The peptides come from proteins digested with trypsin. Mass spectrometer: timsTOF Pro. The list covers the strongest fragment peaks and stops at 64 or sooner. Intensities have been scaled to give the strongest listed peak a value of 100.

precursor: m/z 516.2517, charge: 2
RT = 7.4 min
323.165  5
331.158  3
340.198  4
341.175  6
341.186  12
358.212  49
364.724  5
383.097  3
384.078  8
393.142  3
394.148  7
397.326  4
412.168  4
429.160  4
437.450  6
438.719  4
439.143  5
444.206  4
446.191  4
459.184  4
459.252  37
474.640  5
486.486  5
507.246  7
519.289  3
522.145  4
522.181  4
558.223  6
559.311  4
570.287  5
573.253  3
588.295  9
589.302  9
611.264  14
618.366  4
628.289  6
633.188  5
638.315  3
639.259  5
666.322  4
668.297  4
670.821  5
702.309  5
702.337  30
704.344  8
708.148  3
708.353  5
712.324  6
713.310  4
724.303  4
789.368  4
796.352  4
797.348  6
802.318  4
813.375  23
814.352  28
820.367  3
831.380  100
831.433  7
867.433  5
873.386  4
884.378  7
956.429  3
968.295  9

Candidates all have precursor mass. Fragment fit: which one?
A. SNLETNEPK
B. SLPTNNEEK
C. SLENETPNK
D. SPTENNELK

Choice C, SLENETPNK. Matching the b and y ions to the spectrum gives 2 for A, 1 for B, 7 for C and 0 for D.

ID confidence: confident
Fragment assignments: y3-H2O at 340.198, y3-NH3 at 341.175, y3 at 358.212, b4 at 444.206, y4 at 459.252, precursor-H2O^2 at 507.246, y5-H2O at 570.287, b5 at 573.253, y5 at 588.295, y6 at 702.337, y7-H2O at 813.375, y7-NH3 at 814.352, y7 at 831.380